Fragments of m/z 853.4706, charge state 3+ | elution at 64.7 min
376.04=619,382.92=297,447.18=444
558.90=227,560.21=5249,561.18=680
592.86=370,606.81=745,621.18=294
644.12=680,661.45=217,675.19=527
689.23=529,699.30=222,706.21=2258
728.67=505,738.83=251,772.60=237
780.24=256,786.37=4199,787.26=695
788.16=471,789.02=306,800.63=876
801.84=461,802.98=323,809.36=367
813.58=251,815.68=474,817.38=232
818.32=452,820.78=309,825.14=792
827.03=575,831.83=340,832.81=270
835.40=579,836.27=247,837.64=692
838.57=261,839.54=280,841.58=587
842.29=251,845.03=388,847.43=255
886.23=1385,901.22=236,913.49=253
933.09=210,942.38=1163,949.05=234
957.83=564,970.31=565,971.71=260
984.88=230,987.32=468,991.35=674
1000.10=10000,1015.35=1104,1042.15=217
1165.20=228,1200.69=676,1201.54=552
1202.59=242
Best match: [TMT6plex]-NWNPNK[TMT6plex]PFDQALDPSK[TMT6plex], firm
Elemental formula: C108[13C]12H183N26[15N]3O32 | Calculated monoisotopic mass: 2557.3898 Da | Backbone bonds with an ion: 7 of 15 | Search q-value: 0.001 | Protein: Testican-1 (Spock1, Q62288) | Residues: 71-86
Peak annotations:
376.04 → y1
560.21 → y3
675.19 → y4
987.32 → y7
957.83 → y13++
1015.35 → y14++
644.12 → b3
786.37 → b9++
886.23 → b11++
942.38 → b12++
1000.10 → b13++
561.18 → y3 13C

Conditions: Sample origin: Mus musculus. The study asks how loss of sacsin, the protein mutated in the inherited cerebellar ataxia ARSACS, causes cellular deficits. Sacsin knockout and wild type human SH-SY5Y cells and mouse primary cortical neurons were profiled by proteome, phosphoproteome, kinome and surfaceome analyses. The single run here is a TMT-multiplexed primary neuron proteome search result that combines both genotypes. Lysates acetone precipitated, reduced, alkylated, trypsin digested, TMT labelled and mixed, high pH reversed-phase fractionated into 24 concatenated fractions; nanoLC C18 on Orbitrap Fusion Lumos in SPS-MS3 mode. The digestion used trypsin. Fragmentation technique: CID. Low-resolution MS/MS; allow 0.5 m/z on fragment masses.